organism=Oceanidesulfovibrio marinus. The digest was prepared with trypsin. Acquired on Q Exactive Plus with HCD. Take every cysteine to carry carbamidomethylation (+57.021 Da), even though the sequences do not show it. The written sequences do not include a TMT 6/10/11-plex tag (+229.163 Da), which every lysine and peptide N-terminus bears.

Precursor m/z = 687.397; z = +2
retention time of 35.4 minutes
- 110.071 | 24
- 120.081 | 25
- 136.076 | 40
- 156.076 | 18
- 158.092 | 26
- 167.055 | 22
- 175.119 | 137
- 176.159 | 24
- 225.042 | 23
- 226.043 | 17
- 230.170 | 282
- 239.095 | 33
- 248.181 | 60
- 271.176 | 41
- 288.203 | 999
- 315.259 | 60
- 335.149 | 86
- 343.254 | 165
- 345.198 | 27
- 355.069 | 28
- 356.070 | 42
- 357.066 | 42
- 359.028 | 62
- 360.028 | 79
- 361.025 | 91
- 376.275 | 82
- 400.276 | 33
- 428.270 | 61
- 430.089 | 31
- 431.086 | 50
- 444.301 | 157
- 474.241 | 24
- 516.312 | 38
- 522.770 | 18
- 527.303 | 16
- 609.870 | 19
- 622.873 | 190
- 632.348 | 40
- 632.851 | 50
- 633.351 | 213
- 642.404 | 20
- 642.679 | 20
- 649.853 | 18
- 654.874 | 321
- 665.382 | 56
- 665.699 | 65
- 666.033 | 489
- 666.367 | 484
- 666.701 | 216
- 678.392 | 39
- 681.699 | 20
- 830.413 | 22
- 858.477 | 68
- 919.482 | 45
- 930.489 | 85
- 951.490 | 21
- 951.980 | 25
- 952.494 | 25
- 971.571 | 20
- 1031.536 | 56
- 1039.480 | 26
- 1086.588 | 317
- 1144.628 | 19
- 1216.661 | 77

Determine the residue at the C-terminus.
R = arginine.

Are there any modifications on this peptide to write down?
No, nothing to report.

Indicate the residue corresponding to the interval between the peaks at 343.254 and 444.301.
Difference 101.047, in line with threonine (T) (residue mass 101.048).

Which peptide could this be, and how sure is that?
LTPTSEIDLR 99%

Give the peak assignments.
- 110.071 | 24 [unassigned]
- 120.081 | 25 [unassigned]
- 136.076 | 40 [unassigned]
- 156.076 | 18 [unassigned]
- 158.092 | 26 [y1-NH3]
- 167.055 | 22 [unassigned]
- 175.119 | 137 [y1]
- 176.159 | 24 [unassigned]
- 225.042 | 23 [unassigned]
- 226.043 | 17 [unassigned]
- 230.170 | 282 [tag ion]
- 239.095 | 33 [unassigned]
- 248.181 | 60 [unassigned]
- 271.176 | 41 [y2-NH3]
- 288.203 | 999 [y2]
- 315.259 | 60 [a1]
- 335.149 | 86 [unassigned]
- 343.254 | 165 [b1]
- 345.198 | 27 [unassigned]
- 355.069 | 28 [unassigned]
- 356.070 | 42 [unassigned]
- 357.066 | 42 [unassigned]
- 359.028 | 62 [unassigned]
- 360.028 | 79 [unassigned]
- 361.025 | 91 [unassigned]
- 376.275 | 82 [unassigned]
- 400.276 | 33 [unassigned]
- 428.270 | 61 [unassigned]
- 430.089 | 31 [unassigned]
- 431.086 | 50 [unassigned]
- 444.301 | 157 [b2]
- 474.241 | 24 [unassigned]
- 516.312 | 38 [y4]
- 522.770 | 18 [unassigned]
- 527.303 | 16 [unassigned]
- 609.870 | 19 [unassigned]
- 622.873 | 190 [unassigned]
- 632.348 | 40 [unassigned]
- 632.851 | 50 [unassigned]
- 633.351 | 213 [unassigned]
- 642.404 | 20 [b4]
- 642.679 | 20 [unassigned]
- 649.853 | 18 [unassigned]
- 654.874 | 321 [unassigned]
- 665.382 | 56 [unassigned]
- 665.699 | 65 [unassigned]
- 666.033 | 489 [unassigned]
- 666.367 | 484 [unassigned]
- 666.701 | 216 [unassigned]
- 678.392 | 39 [parent-H2O^2]
- 681.699 | 20 [unassigned]
- 830.413 | 22 [unassigned]
- 858.477 | 68 [b6]
- 919.482 | 45 [unassigned]
- 930.489 | 85 [y8]
- 951.490 | 21 [unassigned]
- 951.980 | 25 [unassigned]
- 952.494 | 25 [unassigned]
- 971.571 | 20 [unassigned]
- 1031.536 | 56 [y9]
- 1039.480 | 26 [unassigned]
- 1086.588 | 317 [b8]
- 1144.628 | 19 [unassigned]
- 1216.661 | 77 [unassigned]

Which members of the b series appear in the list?
b1, b2, b4, b6 and b8.